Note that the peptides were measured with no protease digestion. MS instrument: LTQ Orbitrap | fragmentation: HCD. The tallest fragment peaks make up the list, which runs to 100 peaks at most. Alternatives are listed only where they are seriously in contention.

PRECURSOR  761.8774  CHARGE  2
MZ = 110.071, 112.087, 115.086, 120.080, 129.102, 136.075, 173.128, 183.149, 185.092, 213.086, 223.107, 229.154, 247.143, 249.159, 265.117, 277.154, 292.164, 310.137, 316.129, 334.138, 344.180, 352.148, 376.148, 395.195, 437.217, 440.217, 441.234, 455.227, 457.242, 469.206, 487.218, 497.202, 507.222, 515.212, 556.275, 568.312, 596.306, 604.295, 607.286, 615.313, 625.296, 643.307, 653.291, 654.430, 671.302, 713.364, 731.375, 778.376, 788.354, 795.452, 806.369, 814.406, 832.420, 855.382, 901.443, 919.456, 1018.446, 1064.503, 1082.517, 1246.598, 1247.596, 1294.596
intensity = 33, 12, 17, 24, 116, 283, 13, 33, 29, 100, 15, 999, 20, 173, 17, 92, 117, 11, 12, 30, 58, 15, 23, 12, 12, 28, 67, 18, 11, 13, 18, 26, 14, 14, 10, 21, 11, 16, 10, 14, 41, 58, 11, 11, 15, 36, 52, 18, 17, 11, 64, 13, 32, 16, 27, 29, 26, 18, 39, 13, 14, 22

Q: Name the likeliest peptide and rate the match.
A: YIYKYTSYPDPI
Match probability: 99%

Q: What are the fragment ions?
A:
  229.154 y2
  344.180 y3
  441.234 y4
  604.295 y5
  1246.598 y10
  277.154 b2
  440.217 b3
  568.312 b4
  731.375 b5
  832.420 b6
  919.456 b7
  1082.517 b8
  1294.596 b10
  713.364 b5-H2O
  814.406 b6-H2O
  901.443 b7-H2O
  1064.503 b8-H2O
  249.159 a2
  185.092 internal-PD-CO
  213.086 internal-PD
  265.117 internal-YT
  292.164 internal-YK
  310.137 internal-PDP
  334.138 internal-YTS-H2O
  352.148 internal-YTS
  376.148 internal-YPD
  455.227 internal-YKY
  515.212 internal-YTSY
  556.275 internal-YKYT
  136.075 imm Y
  1247.596 y10 isotope

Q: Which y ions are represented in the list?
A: y2, y3, y4, y5 and y10.

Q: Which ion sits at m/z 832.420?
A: The peak at m/z 832.420 is the ion b6, which here means the first 6 residues (YIYKYT), charge 1+.

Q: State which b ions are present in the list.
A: b2, b3, b4, b5, b6, b7, b8 and b10.

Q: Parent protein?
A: Tumor necrosis factor ligand superfamily member 10 (TNFSF10, P50591), residues 209 to 220.